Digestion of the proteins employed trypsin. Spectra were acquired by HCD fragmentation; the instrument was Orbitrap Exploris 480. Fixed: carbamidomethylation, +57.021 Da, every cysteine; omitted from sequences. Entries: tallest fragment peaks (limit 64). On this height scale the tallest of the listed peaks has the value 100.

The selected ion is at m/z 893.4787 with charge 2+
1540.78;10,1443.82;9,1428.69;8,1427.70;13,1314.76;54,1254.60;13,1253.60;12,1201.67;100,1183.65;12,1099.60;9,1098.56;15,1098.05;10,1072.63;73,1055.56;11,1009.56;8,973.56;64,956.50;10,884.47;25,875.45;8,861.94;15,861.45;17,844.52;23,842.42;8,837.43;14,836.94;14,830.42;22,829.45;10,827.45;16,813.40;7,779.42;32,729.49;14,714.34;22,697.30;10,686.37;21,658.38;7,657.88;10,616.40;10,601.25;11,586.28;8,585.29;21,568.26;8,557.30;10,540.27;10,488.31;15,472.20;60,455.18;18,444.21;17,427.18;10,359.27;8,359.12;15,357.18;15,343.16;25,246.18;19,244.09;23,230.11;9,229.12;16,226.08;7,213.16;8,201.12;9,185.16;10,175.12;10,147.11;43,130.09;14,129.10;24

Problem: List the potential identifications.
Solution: LDNELEVEDLKELVK
Confidence: 0.99

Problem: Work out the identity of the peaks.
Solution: y1-H2O (129.10) | y1-NH3 (130.09) | y1 (147.11) | internal LV-CO (185.16) | a2 (201.12) | internal LV (213.16) | internal NE-H2O (226.08) | b2 (229.12) | internal NE (244.09) | y2 (246.18) | b3 (343.16) | internal NEL (357.18) | internal DNE (359.12) | y3 (359.27) | a4 (444.21) | b4-NH3 (455.18) | b4 (472.20) | y4 (488.31) | a5 (557.30) | b5-NH3 (568.26) | b5 (585.29) | y5 (616.40) | y11(2+) (657.88) | b6-NH3 (697.30) | b6 (714.34) | y6 (729.49) | y13(2+) (779.42) | b7 (813.40) | y14(2+) (836.94) | y7 (844.52) | prec-H2O(2+) (884.47) | y8 (973.56) | y9 (1072.63) | y10-H2O (1183.65) | y10 (1201.67) | y11 (1314.76) | b12 (1427.70) | y12 (1443.82) | b13 (1540.78)

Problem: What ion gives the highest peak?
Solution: m/z 1201.67 = y10; the last 10 residues (EVEDLKELVK), charge 1+.

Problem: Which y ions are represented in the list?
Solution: y1, y2, y3, y4, y5, y6, y7, y8, y9, y10, y11, y12, y13 and y14.